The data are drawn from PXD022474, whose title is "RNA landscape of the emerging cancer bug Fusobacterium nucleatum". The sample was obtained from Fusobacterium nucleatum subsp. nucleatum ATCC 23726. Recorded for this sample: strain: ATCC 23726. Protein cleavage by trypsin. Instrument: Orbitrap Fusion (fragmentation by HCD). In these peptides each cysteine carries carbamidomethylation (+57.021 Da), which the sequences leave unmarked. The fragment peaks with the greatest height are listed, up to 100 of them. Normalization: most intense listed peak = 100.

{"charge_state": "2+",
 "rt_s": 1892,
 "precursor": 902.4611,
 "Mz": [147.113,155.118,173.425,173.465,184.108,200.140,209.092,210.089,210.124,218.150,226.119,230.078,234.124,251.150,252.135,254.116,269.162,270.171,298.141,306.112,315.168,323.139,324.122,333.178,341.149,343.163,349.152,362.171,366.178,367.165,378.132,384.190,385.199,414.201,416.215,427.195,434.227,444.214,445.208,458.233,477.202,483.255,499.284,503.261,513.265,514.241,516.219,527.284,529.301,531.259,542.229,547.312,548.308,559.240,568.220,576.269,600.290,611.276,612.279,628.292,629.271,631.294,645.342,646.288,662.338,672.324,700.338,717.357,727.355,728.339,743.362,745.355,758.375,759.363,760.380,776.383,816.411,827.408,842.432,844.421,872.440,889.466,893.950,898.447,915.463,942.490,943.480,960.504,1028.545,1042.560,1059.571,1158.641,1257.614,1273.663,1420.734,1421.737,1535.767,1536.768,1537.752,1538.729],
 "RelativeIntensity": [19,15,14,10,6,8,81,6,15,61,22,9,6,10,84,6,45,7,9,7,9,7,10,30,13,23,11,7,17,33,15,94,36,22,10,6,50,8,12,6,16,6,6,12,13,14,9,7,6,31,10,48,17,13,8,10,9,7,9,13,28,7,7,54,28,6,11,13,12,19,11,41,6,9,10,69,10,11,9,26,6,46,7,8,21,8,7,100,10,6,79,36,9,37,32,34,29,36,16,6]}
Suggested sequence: (+26.02)-NKDFDVVAINDLTDAK - highly likely
Theoretical neutral mass: 1802.9050 Da; Cleavages seen: 14 of 15; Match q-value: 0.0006; Observed mass: 1802.908 Da
Peak annotations: 147.113 (y(1)); 200.140 (y(2)-18); 218.150 (y(2)); 230.078 (internal ND); 251.150 (b(2)-18); 252.135 (b(2)-17); 269.162 (b(2)); 315.168 (y(3)-18); 333.178 (y(3)); 343.163 (internal IND); 362.171 (internal FDV); 366.178 (b(3)-18); 367.165 (b(3)-17); 378.132 (internal DFD); 384.190 (b(3)); 414.201 (internal AIND); 416.215 (y(4)-18); 434.227 (y(4)); 444.214 (internal NDLT); 458.233 (b(8)^2); 477.202 (internal DFDV); 503.261 (a(4)); 529.301 (y(5)-18); 531.259 (b(4)); 547.312 (y(5)); 646.288 (b(5)); 662.338 (y(6)); 717.357 (a(6)); 745.355 (b(6)); 758.375 (y(7)-18); 776.383 (y(7)); 844.421 (b(7)); 872.440 (y(8)-17); 889.466 (y(8)); 893.950 (precursor-17^2); 915.463 (b(8)); 942.490 (y(9)-18); 943.480 (y(9)-17); 960.504 (y(9)); 1028.545 (b(9)); 1059.571 (y(10)); 1158.641 (y(11)); 1257.614 (b(11)); 1273.663 (y(12)); 1420.734 (y(13)); 1421.737 (y(13) M+1); 1535.767 (y(14)); 1536.768 (y(14) M+1)